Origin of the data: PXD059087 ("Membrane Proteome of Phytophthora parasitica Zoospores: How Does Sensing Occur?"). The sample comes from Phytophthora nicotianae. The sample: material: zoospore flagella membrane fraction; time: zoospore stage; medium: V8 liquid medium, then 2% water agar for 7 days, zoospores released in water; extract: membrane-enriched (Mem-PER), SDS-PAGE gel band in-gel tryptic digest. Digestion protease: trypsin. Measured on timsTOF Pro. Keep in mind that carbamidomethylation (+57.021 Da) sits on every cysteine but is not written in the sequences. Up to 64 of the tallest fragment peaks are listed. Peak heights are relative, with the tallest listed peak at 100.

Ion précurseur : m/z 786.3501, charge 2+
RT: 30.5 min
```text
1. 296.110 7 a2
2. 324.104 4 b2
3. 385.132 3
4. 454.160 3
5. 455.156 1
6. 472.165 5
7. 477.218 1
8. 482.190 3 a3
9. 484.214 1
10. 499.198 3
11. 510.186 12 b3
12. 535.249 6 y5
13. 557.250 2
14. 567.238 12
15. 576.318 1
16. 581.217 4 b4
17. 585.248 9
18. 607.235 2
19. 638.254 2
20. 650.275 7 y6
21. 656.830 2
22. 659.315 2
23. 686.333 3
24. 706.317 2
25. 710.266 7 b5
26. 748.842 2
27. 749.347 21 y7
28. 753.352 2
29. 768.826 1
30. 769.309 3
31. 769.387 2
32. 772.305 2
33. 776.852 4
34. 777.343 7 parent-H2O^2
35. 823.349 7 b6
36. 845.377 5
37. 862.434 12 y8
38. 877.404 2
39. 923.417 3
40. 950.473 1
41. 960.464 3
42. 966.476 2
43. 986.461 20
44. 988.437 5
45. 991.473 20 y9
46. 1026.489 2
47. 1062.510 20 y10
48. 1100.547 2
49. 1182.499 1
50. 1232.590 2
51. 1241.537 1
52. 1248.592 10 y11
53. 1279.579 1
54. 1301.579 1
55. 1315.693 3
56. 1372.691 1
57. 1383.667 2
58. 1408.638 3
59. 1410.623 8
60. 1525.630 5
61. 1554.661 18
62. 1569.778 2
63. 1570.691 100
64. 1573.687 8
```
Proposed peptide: CYWAEIVDGDTSR [confident]
Modified residues: only the fixed ones
Calculated monoisotopic mass: 1570.6722 Da
Neutral mass: 1570.686 Da
Cleavage: one end was not made by the enzyme